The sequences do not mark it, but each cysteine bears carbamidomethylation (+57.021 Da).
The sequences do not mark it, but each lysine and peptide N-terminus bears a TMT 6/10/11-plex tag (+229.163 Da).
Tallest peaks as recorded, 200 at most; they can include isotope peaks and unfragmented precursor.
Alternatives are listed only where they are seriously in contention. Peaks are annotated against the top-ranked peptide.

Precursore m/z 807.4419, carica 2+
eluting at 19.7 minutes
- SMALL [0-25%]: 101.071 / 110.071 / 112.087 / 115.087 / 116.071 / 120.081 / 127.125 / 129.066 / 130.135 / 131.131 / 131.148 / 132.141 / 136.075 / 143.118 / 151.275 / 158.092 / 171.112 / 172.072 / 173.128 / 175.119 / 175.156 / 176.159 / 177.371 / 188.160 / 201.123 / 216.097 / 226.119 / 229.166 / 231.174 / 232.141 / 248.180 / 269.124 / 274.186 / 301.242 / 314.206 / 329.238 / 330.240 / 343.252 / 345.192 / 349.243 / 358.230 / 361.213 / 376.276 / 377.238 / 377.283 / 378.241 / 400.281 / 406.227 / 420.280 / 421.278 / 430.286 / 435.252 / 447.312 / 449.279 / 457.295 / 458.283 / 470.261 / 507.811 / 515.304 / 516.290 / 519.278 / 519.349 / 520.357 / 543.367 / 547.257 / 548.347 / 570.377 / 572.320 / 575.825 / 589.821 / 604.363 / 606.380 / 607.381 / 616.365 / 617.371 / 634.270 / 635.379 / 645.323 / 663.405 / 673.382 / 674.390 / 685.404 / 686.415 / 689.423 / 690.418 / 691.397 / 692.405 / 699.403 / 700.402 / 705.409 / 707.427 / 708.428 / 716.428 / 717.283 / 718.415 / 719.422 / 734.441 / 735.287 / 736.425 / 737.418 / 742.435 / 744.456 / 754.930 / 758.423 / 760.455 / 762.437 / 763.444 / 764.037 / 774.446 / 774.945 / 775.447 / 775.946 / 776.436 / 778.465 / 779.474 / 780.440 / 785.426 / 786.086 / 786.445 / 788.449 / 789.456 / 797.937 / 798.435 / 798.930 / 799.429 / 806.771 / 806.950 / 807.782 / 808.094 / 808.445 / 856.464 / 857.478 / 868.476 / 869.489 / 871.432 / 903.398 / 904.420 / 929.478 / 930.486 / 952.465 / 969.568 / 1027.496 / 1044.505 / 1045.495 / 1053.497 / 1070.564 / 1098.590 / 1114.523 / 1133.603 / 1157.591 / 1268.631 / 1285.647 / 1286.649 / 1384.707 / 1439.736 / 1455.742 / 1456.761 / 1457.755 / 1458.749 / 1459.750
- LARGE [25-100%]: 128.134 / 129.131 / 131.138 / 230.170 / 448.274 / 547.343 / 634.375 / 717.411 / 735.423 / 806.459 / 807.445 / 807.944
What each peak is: 175.12 [y1+ +R], 516.29 [y5+], 645.32 [y6+ +E], 758.42 [y7+ +L], 929.48 [y9+ +GN], 1044.51 [y10+ +D], 1157.59 [y11+ +L], 1285.65 [y12+ +Q], 329.24 [b1+ +V], 457.30 [b2+ +Q], 570.38 [b3+ +L], 685.40 [b4+ +D], 742.44 [b5+ +G], 856.46 [b6+ +N], 969.57 [b7+ +L], 1098.59 [b8+ +E], 158.09 [y1-NH3+], 1027.50 [y10-NH3+], 1268.63 [y12-NH3+], 301.24 [a1+], 798.44 [precursor-H2O++], 798.93 [precursor-NH3++], 807.45 [precursor++], 101.07 [Imm-Q], 112.09 [Imm-R-NH3], 230.17 [tag ion], 127.13 [reporter ion], 128.13 [reporter ion], 129.13 [reporter ion], 130.14 [reporter ion], 131.13 [reporter ion], 131.14 [reporter ion], 131.15 [reporter ion], 132.14 [reporter ion M+1], 231.17 [tag ion M+1], 330.24 [b1+ M+1], 799.43 [precursor-NH3++ M+1], 807.94 [precursor++ M+1], 808.45 [precursor++ M+2], 930.49 [y9+ M+1], 1286.65 [y12+ M+1]
Hits:
- VQLDGNLEGNGLR (confidence 0.90)
Formula: C65[13C]4H117N20[15N]O23; Theoretical neutral mass: 1612.8736 Da; Explained intensity: 40%; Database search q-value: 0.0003; Residues the ladder does not order: G9-L12

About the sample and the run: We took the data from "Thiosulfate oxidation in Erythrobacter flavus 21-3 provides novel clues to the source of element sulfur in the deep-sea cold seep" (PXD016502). This sample is of Qipengyuania flava origin. The sample: strain: 21-3; genome: CP032228; material: cells; genotype: wild type; medium: 2216E marine broth in artificial seawater. The proteins had been digested by trypsin. Recorded with HCD fragmentation (instrument: Q Exactive Plus).